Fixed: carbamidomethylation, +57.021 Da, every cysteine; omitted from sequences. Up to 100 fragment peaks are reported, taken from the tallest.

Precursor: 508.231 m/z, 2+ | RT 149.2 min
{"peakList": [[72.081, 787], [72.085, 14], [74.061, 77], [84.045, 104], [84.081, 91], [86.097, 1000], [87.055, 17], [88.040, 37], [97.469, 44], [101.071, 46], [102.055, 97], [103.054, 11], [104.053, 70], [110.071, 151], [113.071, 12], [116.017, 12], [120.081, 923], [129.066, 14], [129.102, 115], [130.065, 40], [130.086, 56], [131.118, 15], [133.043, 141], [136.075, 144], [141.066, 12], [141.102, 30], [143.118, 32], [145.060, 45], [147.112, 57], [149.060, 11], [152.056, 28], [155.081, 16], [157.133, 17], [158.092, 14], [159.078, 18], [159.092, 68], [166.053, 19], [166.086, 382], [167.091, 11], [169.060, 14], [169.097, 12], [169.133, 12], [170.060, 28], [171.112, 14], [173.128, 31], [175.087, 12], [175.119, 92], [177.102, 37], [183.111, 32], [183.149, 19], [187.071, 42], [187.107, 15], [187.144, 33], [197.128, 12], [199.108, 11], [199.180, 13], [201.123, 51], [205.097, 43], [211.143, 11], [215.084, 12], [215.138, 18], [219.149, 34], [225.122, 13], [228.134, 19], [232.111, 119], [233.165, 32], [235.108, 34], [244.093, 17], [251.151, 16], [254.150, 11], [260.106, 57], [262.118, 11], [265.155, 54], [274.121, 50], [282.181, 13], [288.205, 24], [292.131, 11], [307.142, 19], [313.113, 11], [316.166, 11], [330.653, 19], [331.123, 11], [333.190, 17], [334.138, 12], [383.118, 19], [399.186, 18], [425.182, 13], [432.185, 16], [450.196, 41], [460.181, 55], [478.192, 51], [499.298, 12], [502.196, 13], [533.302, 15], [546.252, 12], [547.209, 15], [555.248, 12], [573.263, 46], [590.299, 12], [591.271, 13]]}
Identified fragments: 72.081 imm V | 84.045 imm E-H2O | 86.097 imm L/I | 102.055 imm E | 120.081 imm F | 133.043 imm C(cam) | 145.060 b2 | 159.078 int(GE-CO) | 166.086 y1 | 167.091 y1 13C | 169.060 int(GE-H2O) | 177.102 int(GF-CO) | 187.071 int(GE) | 205.097 int(GF) | 232.111 int(CV-CO) | 244.093 int(GEG) | 260.106 int(CV) | 265.155 y2 | 274.121 int(LC) | 313.113 b4-H2O | 331.123 b4 | 334.138 int(EGF) | 425.182 y3 | 450.196 a5 | 460.181 b5-H2O | 478.192 b5 | 573.263 b6-H2O | 591.271 b6
Best match: SGEGFLCVF [favoured, 70%] / anything else [outside chance, 30%]

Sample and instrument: Sample: Mus musculus. Sample details: genotype: wild type. Enzyme used for proteolysis: trypsin. Instrument: Q Exactive Plus, HCD.